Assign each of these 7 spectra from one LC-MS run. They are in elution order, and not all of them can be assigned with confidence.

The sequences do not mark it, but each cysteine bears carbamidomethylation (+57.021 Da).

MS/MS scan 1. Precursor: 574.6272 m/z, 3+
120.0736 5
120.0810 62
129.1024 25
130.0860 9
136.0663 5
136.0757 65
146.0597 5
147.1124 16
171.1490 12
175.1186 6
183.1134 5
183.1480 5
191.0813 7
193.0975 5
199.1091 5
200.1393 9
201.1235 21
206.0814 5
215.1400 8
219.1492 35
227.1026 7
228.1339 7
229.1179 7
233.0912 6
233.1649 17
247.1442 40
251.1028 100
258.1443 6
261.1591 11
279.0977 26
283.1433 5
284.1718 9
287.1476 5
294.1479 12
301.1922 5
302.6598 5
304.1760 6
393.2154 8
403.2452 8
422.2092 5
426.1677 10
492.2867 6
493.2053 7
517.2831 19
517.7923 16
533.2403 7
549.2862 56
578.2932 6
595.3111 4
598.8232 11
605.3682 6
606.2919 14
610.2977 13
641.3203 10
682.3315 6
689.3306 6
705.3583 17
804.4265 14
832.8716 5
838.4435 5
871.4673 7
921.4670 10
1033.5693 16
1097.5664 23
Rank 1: DYFVVPEEHIVVM(+15.99)K via the M+1 peak
Estimated confidence: high
Competing matches: none
Elemental formula: C80H121N17O23S
Calculated monoisotopic mass: 1719.8542 Da
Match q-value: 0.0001
Organism: Anaerostipes caccae
Annotated peaks: 251.1028 is a2 | 136.0757 is imm(Y) | 120.0810 is imm(F) | 549.2862 is y9^2 | 247.1442 is int. FV | 219.1492 is int. FV-CO | 279.0977 is b2 | 129.1024 is y1-H2O | 1097.5664 is y9 | 517.2831 is y9-CH4SO^2 | 705.3583 is b12-H2O^2 | 1033.5693 is y9-CH4SO | 147.1124 is y1 | 606.2919 is b5-H2O | 294.1479 is y2 | 598.8232 is y10^2 | 426.1677 is b3 | 130.0860 is y1-NH3 | 393.2154 is y3 | 493.2053 is int. PEEH | 227.1026 is int. PE | 871.4673 is y7 | 605.3682 is y5 | 492.2867 is y4 | 199.1091 is int. PE-CO

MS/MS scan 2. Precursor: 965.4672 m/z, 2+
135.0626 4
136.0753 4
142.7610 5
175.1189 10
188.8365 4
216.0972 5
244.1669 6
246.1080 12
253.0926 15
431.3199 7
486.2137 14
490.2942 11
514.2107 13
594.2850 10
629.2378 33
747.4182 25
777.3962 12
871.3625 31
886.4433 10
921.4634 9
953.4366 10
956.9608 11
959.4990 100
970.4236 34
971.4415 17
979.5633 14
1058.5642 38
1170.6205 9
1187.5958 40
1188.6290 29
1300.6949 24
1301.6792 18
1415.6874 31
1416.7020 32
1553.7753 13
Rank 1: SASMHDLEVPDSMLAVAR via the M+1 peak
Estimated confidence: high
Competing matches: none
Elemental formula: C80H133N23O28S2
Calculated monoisotopic mass: 1927.9132 Da
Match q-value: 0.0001
Organism: Anaerostipes caccae
Annotated peaks: 959.4990 is y9 | 1187.5958 is y11 | 1058.5642 is y10 | 970.4236 is b9 | 629.2378 is b6 | 871.3625 is b8 | 747.4182 is y7 | 1300.6949 is y12 | 253.0926 is int. HD | 486.2137 is a5 | 514.2107 is b5 | 246.1080 is b3 | 175.1189 is y1 | 921.4634 is y17^2

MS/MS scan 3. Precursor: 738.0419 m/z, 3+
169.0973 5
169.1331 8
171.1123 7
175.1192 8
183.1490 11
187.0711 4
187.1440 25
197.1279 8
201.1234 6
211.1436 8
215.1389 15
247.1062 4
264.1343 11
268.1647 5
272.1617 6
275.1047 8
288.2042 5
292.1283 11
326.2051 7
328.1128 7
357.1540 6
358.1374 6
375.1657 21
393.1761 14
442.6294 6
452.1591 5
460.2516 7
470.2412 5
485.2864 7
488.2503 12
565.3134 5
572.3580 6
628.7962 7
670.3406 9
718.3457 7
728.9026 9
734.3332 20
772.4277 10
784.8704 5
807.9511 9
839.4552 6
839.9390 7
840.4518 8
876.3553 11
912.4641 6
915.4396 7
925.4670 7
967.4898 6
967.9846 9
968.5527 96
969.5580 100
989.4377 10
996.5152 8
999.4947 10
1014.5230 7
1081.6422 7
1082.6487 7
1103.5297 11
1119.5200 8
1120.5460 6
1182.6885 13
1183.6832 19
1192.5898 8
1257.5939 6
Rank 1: LTGDM(+15.99)PLVLHGGTGIPDDM(+15.99)IK
Estimated confidence: very low
Competing matches: none
Annotated peaks: 187.1440 is a2 | 734.3332 is y6 | 215.1389 is b2 | 999.4947 is y19^2 | 670.3406 is y6-CH4SO | 1119.5200 is y11 | 1192.5898 is y12-CH4SO | 197.1279 is b2-H2O | 628.7962 is y12^2 | 839.9390 is y16^2 | 272.1617 is b3

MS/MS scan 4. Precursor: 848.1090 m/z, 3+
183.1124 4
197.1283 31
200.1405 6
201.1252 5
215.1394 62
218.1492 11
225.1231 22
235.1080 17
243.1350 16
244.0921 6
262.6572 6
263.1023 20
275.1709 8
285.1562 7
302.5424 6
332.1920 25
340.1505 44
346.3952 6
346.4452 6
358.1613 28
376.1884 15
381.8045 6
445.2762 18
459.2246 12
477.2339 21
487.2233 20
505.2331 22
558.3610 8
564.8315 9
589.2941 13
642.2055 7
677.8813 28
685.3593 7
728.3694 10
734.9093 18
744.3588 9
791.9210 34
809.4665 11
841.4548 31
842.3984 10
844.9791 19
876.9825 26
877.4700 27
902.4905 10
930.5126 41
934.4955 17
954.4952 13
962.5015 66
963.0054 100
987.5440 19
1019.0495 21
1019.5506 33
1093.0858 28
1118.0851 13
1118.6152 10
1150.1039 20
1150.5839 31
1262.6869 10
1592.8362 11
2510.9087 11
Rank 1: EIDFLGN(+0.98)AVNNPERPM(+15.99)VAILGGAK
Estimated confidence: low
Competing matches: EIDFLGNAVNNPERPM(+15.99)VAILGGAK via the M+1 peak (very low); EIDFLGN(+0.98)AVNNPERP(+15.99)MVAILGGAK (very low)
Organism: Anaerostipes caccae
Annotated peaks (top candidate): 963.0054 is y19^2 | 215.1394 is a2 | 340.1505 is b3-H2O | 791.9210 is y15^2 | 1019.5506 is y20^2 | 841.4548 is y16^2 | 1150.5839 is y22^2 | 358.1613 is b3 | 677.8813 is y13^2 | 1093.0858 is y21^2 | 876.9825 is y17^2 | 332.1920 is y4 | 505.2331 is b4 | 225.1231 is b2-H2O | 477.2339 is a4 | 263.1023 is int. DF | 487.2233 is b4-H2O | 987.5440 is y20-CH4SO^2 | 844.9791 is y17-CH4SO^2 | 445.2762 is y5 | 734.9093 is y14^2 | 235.1080 is int. DF-CO | 934.4955 is y18^2 | 243.1350 is b2 | 376.1884 is int. IDF | 954.4952 is y19-NH3^2 | 218.1492 is y2 | 902.4905 is y18-CH4SO^2 | 564.8315 is y11^2 | 275.1709 is y3 | 558.3610 is y6 | 285.1562 is int. AVN | 200.1405 is y2-H2O | 244.0921 is int. GN(+0.98)A | 201.1252 is y2-NH3

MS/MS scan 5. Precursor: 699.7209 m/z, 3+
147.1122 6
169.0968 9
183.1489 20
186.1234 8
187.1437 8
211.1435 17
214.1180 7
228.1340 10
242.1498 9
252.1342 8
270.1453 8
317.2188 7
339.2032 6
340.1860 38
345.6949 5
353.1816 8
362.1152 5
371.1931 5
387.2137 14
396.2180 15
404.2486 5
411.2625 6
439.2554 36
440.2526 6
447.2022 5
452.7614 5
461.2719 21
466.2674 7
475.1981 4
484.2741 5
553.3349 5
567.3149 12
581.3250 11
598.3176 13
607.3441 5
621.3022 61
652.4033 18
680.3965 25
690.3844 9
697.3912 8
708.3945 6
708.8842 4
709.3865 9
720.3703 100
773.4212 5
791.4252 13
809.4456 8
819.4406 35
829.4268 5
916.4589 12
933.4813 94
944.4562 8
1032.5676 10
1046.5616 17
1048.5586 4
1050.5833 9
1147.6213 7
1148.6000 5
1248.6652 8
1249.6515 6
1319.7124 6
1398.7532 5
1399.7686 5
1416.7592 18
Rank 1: AGLPIEVPATTINVVCGSGLK via the M+1 peak
Estimated confidence: high
Competing matches: none
Elemental formula: C92H158N24O29S
Calculated monoisotopic mass: 2095.1347 Da
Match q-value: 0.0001
Organism: Anaerostipes caccae
Annotated peaks: 720.3703 is y7 | 933.4813 is y9 | 621.3022 is y6 | 340.1860 is int. PIE | 439.2554 is int. PIEV | 819.4406 is y8 | 680.3965 is b7 | 461.2719 is y5 | 183.1489 is int. LP-CO | 1416.7592 is y14 | 652.4033 is a7 | 1046.5616 is y10 | 211.1435 is int. LP | 598.3176 is int. PATTIN | 916.4589 is y9-NH3 | 581.3250 is b6 | 1032.5676 is b11-H2O | 228.1340 is int. IN | 1050.5833 is b11 | 242.1498 is b3 | 709.3865 is y14^2 iso1 | 169.0968 is int. PA | 186.1234 is int. NV-CO | 270.1453 is int. PAT | 1248.6652 is y12 | 252.1342 is int. PAT-H2O | 317.2188 is y3 | 214.1180 is int. NV | 1147.6213 is y11 | 147.1122 is y1 | 339.2032 is b4 | 1319.7124 is y13 | 553.3349 is a6 | 404.2486 is y4 | 1399.7686 is y14-H2O iso1 | 362.1152 is int. CGSG | 1398.7532 is y14-H2O | 371.1931 is int. PATT | 484.2741 is int. PATTI | 607.3441 is int. PIEVPA | 708.8842 is y14^2

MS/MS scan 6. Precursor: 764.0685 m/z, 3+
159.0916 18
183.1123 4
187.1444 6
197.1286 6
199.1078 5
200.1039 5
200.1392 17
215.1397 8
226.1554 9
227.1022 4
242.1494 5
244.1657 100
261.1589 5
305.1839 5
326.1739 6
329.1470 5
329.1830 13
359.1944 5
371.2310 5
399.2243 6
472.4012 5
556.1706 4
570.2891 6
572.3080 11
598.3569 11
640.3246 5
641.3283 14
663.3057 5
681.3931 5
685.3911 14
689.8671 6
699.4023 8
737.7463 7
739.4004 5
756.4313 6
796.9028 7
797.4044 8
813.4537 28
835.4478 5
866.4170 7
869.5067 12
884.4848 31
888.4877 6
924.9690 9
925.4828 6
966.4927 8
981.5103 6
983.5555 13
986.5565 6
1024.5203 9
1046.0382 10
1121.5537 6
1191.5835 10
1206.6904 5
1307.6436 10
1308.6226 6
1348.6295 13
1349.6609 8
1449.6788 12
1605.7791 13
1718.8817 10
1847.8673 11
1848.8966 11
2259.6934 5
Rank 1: unidentified

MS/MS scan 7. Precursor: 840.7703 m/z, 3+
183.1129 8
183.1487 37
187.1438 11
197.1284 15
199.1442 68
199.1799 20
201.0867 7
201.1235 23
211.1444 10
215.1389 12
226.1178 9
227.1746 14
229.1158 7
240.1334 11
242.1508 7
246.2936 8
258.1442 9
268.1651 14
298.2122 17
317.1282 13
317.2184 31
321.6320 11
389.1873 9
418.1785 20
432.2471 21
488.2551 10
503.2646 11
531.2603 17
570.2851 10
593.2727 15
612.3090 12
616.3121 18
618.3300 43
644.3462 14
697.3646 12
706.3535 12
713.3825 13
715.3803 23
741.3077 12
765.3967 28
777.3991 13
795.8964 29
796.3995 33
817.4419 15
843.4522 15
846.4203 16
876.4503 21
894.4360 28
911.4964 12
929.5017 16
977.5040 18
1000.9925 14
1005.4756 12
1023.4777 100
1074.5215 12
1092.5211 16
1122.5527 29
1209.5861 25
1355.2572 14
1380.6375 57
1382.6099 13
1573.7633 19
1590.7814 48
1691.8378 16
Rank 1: VVVTGMGAITPIGNSVEEFWDGIK via the M+1 peak
Estimated confidence: high
Competing matches: none
Elemental formula: C114H179N27O35S
Calculated monoisotopic mass: 2518.2778 Da
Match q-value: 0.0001
Organism: Anaerostipes caccae
Annotated peaks: 1023.4777 is y8 | 199.1442 is b2 | 1380.6375 is y12 | 1590.7814 is y14 | 618.3300 is y5 | 183.1487 is int. PI-CO | 796.3995 is y14^2 iso1 | 317.2184 is y3 | 1122.5527 is y9 | 795.8964 is y14^2 | 765.3967 is y6 | 894.4360 is y7 | 1209.5861 is y10 | 715.3803 is b8 | 201.1235 is int. VT | 432.2471 is y4 | 1573.7633 is y14-NH3 | 298.2122 is b3 | 929.5017 is b10 | 846.4203 is y15^2 | 1691.8378 is y15 | 197.1284 is int. IT-H2O | 268.1651 is int. PIG | 644.3462 is b7 | 317.1282 is int. GMGA | 911.4964 is b10-H2O | 697.3646 is b8-H2O | 215.1389 is int. IT | 1005.4756 is y8-H2O | 240.1334 is int. VTG-H2O | 187.1438 is int. IT-CO | 211.1444 is int. PI | 389.1873 is int. VTGM | 258.1442 is int. VTG | 183.1129 is int. VT-H2O | 242.1508 is int. GAI

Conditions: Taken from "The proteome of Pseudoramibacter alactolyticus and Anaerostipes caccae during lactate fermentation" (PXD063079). The study covers Anaerostipes caccae and Pseudoramibacter alactolyticus. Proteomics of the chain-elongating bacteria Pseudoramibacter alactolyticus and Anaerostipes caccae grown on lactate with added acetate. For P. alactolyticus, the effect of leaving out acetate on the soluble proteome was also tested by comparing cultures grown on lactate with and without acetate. Mid-exponential cell pellets lysed by bead beating in deoxycholate/B-PER, TCA precipitation, reduction/alkylation, trypsin digestion, C18 tip cleanup; label-free nanoLC-MS/MS on Q Exactive, C18, positive mode, Top10 DDA. Conditions of this sample: material: cells; time: mid-exponential phase. Proteins were cut into peptides with trypsin. Tandem mass spectra were obtained on Q Exactive by means of HCD fragmentation.